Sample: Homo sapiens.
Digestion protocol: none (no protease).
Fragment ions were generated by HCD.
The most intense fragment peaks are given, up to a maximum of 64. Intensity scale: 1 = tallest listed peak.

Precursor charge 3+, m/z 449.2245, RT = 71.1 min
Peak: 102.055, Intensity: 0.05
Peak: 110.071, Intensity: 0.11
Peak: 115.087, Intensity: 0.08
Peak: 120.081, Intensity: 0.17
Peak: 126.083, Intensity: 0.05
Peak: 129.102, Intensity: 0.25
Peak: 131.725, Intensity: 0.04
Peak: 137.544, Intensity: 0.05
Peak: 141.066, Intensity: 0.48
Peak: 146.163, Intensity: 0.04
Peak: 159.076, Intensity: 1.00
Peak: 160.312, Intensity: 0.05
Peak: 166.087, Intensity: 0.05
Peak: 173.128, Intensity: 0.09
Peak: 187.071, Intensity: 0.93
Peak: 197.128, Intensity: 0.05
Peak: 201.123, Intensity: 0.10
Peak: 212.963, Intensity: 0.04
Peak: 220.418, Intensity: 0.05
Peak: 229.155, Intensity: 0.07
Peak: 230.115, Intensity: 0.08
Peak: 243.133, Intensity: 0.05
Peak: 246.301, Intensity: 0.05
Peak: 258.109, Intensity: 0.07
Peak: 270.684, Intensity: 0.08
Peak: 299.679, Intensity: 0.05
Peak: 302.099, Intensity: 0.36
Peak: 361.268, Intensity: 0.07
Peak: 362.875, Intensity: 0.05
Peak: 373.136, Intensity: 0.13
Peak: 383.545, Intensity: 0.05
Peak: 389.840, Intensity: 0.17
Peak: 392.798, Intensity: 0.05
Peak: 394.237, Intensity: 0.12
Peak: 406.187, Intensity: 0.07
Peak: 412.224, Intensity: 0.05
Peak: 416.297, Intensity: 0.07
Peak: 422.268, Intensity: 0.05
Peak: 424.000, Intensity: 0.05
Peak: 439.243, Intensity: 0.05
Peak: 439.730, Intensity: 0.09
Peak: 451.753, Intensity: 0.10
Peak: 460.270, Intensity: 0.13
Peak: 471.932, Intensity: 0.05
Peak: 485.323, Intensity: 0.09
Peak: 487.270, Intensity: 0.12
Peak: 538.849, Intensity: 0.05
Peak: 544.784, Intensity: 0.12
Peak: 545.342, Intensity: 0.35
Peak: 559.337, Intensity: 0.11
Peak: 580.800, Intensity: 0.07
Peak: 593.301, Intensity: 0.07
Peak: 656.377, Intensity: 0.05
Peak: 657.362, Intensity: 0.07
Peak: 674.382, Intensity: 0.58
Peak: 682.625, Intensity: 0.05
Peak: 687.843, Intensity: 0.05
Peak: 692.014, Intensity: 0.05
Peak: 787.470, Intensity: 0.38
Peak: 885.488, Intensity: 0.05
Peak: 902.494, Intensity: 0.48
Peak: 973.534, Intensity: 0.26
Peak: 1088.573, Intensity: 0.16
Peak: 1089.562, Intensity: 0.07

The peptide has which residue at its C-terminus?
K (lysine).

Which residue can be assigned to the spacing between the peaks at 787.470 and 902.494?
With a residue mass of 115.027, aspartate (D) matches the gap of 115.024.

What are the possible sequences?
- ADADADLEERLK | firm, 99%

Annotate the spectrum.
102.055: Imm-E
129.102: y1-H2O
159.076: a2
187.071: b2
230.115: a3
243.133: int LE
258.109: b3
302.099: int DAD
373.136: b4
394.237: y6^2
416.297: y3
451.753: y7^2
487.270: y8^2
544.784: y9^2
545.342: y4
656.377: y5-H2O
657.362: y5-NH3
674.382: y5
787.470: y6
902.494: y7
973.534: y8